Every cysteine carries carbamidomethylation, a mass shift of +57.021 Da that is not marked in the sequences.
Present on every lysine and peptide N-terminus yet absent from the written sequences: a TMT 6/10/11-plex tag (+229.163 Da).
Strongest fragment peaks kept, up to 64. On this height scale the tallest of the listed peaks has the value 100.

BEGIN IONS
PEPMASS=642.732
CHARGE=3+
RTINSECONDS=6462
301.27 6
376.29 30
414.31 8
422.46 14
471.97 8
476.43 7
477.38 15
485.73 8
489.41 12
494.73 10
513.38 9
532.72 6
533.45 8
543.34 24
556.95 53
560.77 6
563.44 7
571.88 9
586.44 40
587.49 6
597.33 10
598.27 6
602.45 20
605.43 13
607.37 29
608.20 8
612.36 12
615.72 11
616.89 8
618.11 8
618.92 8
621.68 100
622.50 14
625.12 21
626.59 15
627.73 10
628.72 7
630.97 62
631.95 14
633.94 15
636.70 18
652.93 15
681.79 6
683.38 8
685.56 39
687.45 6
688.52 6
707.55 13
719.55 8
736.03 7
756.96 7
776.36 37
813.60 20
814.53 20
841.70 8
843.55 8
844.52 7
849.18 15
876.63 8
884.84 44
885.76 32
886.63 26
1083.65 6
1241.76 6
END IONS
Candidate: AIVVSDRDGVPVIK
Conf.: very strong, 99%
Lower-ranked matches: n/a
PTMs: only the fixed ones | Intensity explained: 40% | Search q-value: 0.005 | Protein: Ragulator complex protein LAMTOR3 (LAMTOR3, Q9UHA4) | Protein positions: 21-34 | Species: Homo sapiens | Precursor neutral mass: 1925.174 Da
Annotated peaks: 301.27: b1 | 376.29: y1 | 414.31: b2 | 485.73: b7^2 | 489.41: y2 | 513.38: b3 | 543.34: b8^2 | 556.95: y8^2 | 571.88: b9^2 | 605.43: y9-18^2 | 612.36: b4 or b10-18^2 | 621.68: b10^2 | 685.56: y4 | 707.55: y11^2 | 719.55: b12^2 | 756.96: y12^2 | 776.36: b13^2 | 813.60: y13^2 | 841.70: y6 | 1241.76: b10

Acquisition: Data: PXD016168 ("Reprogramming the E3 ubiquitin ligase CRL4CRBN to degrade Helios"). The analysed material came from Homo sapiens. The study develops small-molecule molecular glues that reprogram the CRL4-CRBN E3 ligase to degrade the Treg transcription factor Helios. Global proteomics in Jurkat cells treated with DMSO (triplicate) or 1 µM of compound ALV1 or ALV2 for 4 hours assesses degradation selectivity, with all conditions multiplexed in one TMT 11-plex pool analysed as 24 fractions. Recorded for this sample: run type: fraction series; strain: Jurkat; material: cells; health: T-cell acute lymphoblastic leukemia cell line; time: 4 hours; tmt channels: vehicle (DMSO) x3, ALV1 1 µM, ALV2 1 µM; fraction: 11. Enzymatic digestion was performed using trypsin. Acquisition details: instrument Orbitrap Fusion Lumos, fragmentation CID. Expect fragment mass errors of up to 0.5 m/z.